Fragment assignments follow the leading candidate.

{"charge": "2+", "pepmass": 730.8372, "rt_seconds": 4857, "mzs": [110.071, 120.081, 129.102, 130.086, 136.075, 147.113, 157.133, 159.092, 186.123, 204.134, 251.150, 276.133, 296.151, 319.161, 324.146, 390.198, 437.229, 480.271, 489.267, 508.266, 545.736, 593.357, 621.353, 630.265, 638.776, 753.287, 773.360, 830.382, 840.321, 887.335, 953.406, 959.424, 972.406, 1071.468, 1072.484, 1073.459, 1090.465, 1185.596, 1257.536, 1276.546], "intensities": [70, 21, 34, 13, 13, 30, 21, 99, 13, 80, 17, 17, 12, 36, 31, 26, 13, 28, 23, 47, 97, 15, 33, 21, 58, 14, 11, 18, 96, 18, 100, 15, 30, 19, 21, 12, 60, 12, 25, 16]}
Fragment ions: y1 +K = 147.113, y2 +G = 204.134, y3 +D = 319.161, y4 +A = 390.198, y5 +V = 489.267, y7 +C(mmts)D = 753.287, y8 +S = 840.321, y9 +L = 953.406, y10 +H = 1090.465, y10^2 = 545.736, y11 +W = 1276.546, y11^2 = 638.776, b4 = 508.266, b5 +L = 621.353, b8 +SC(mmts)D = 972.406, b9 +V = 1071.468, b11 +AD = 1257.536, y1-H2O = 129.102, y1-NH3 = 130.086, y2-H2O = 186.123, y11-NH3^2 = 630.265, a2 = 157.133, a4 = 480.271, a5 = 593.357, internal HL = 251.150, internal WH-CO = 296.151, internal WH = 324.146, internal LWH = 437.229, immonium H = 110.071, immonium W = 159.092
Proposed sequence: ALWHLSC(mmts)DVADGK 99%
Modified residues: methylthio (MMTS) blocking on C7
Theoretical neutral mass: 1459.6588 Da
Error: +0.7 ppm
Matched intensity: 88%
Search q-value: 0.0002
Species: Rattus norvegicus
Order not fixed by the main ion series: A1-L2, C7-D8

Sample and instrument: Organism of origin: Rattus norvegicus. Protein digestion was performed with trypsin. Fragmentation by HCD; spectra measured on Orbitrap Exploris 480.